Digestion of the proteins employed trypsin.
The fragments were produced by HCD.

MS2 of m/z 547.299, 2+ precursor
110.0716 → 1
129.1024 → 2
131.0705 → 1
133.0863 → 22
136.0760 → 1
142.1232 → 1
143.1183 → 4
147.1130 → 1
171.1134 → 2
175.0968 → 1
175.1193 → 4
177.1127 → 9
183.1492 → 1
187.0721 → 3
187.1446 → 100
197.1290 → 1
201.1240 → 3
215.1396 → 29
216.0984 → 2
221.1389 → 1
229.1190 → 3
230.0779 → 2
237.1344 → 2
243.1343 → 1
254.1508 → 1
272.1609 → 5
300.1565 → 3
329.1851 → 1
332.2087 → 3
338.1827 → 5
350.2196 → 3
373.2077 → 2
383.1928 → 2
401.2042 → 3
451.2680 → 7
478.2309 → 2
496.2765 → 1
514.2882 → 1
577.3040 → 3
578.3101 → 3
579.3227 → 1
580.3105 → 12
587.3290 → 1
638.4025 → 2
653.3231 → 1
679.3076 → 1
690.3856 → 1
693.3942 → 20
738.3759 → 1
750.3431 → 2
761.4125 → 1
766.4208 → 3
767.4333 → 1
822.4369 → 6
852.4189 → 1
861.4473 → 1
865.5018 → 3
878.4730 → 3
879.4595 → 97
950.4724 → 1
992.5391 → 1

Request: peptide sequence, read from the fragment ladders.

Charge 2+ and m/z 547.299 put the neutral mass of the precursor at 1092.583 Da.

y series (read from the C-terminus; start 19.018, water plus a proton):
y1 175.1193: +156.1015 = R
y2 338.1827: +163.0634 = Y
y3 451.2680: +113.0853 = L/I
y4 580.3105: +129.0425 = a mass that would fit E
y5 693.3942: +113.0837 = L/I
y6 822.4369: +129.0427 = E
y7 879.4595: +57.0226 = G
y8 992.5391: +113.0796 = L/I
From the final y ion to the whole peptide (MH+): 101.05 = T

The b series is read from the N-terminus and starts from a proton (1.007):
b2 215.1396: +214.1323 = tentatively L/I + T, order unknown
b3 272.1609: +57.0213 = G
b4 401.2042: +129.0433 = E
b5 514.2882: +113.0840 = L/I

So far the sequence reads TLGEL<129.0425>LYR, with masses in place of the unread parts. Mass does not tell L from I, so L stands for either.

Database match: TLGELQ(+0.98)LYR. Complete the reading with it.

Gap 129.0425 -> Q(+0.98) (129.043)
Total: 1092.582 Da calculated, 1092.583 Da from the precursor.

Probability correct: 99%
Peak assignments:
a2 187.1446
y7 879.4595
b2 215.1396
y5 693.3942
y4 580.3105
y3 451.2680
y6 822.4369
y2 338.1827
b3 272.1609
internal LG-28 143.1183
y1 175.1193
internal GE 187.0721
b4 401.2042
internal LGE 300.1565
b4-18 383.1928
internal LG 171.1134
a4 373.2077
internal EL 243.1343
y7-18 861.4473
immonium Y 136.0760
y8 992.5391
b3-18 254.1508
b5-18 496.2765
b5 514.2882
b2-18 197.1290